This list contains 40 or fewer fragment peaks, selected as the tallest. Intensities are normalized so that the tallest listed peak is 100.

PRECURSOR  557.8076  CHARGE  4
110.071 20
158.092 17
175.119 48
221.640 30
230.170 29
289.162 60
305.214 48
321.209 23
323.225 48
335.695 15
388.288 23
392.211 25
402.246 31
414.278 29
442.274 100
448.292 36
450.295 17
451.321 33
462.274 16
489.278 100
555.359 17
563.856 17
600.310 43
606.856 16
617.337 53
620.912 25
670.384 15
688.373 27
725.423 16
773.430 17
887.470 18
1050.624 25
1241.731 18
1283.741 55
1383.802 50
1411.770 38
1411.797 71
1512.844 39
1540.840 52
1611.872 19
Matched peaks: y1 +R (175.119), y3 +GG (289.162), y4 +L (402.246), y5 +S (489.278), y6 +Q (617.337), y7 +A (688.373), b1 +[TMTpro]-H (442.274), b1 2+ (221.640), b2 +L (555.359), b3 +D (670.384), b3 2+ (335.695), b8 2+ (606.856), b9 +A (1283.741), b10 +Q (1411.797), b11 +E (1540.840), b12 +A (1611.872), y1-NH3 (158.092), y6-NH3 (600.310), a1 (414.278), a10 (1383.802), a11 (1512.844), H immonium (110.071), cleaved tag (305.214)
Proposed sequence: [TMTpro]-HLDTLRATAQEAQSLGGR (firm)
Mods: a TMTpro tag on the N-terminus
Monoisotopic mass: 2227.1994 Da
Precursor error: +0.9 ppm
Intensity explained: 69%
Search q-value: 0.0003
Protein's organism: Mus musculus
Measured neutral mass: 2227.201 Da

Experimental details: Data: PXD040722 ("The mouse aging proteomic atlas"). Taxonomy: Mus musculus. Protease: trypsin. Measured on Orbitrap Fusion Lumos.